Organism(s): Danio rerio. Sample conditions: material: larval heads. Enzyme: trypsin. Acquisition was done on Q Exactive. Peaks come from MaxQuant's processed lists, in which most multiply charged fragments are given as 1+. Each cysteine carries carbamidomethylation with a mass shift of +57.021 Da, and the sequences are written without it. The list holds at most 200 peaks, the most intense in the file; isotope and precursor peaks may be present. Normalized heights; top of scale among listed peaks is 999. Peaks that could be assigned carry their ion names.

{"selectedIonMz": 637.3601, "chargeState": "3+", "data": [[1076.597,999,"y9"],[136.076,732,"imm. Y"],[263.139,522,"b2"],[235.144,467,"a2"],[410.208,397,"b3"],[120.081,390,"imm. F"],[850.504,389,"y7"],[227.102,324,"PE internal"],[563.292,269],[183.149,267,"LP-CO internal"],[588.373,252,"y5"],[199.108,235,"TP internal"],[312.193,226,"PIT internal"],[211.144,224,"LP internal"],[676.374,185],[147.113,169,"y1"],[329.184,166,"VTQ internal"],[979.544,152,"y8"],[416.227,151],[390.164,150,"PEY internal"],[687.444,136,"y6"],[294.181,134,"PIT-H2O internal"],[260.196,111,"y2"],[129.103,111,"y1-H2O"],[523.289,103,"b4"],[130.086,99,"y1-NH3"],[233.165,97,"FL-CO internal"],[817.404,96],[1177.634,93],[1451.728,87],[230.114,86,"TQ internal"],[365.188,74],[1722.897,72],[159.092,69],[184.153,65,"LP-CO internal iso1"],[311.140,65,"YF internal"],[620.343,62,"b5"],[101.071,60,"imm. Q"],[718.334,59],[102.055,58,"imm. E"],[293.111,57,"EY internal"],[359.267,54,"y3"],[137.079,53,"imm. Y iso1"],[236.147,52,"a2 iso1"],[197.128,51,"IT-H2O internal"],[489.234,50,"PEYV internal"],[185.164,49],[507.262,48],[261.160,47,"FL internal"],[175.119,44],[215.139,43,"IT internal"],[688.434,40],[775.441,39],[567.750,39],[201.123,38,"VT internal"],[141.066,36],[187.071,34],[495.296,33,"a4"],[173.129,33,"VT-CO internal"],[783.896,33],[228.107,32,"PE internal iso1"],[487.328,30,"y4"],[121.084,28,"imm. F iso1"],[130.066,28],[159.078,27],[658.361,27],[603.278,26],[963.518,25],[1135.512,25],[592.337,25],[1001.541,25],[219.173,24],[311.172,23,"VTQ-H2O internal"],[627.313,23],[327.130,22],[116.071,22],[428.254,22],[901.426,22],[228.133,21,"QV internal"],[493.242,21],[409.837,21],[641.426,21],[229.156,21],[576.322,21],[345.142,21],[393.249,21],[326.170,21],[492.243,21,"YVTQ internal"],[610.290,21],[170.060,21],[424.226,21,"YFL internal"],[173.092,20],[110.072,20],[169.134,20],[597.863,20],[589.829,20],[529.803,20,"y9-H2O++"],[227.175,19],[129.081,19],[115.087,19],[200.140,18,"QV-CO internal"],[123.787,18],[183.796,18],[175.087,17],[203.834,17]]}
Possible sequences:
1. VYFLPITPEYVTQVIK	0.99
Modified residues: none
Monoisotopic mass: 1909.0601 Da
Mass error: -0.8 ppm
Explained intensity: 78%
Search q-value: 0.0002
Protein match: Multifunctional protein CAD (cad, A0A8M3AL15)
Residues: 452-467
Protein's organism: Danio rerio
Neutral mass: 1909.058 Da
Order not fixed by the main ion series: V1-Y2, I6-T7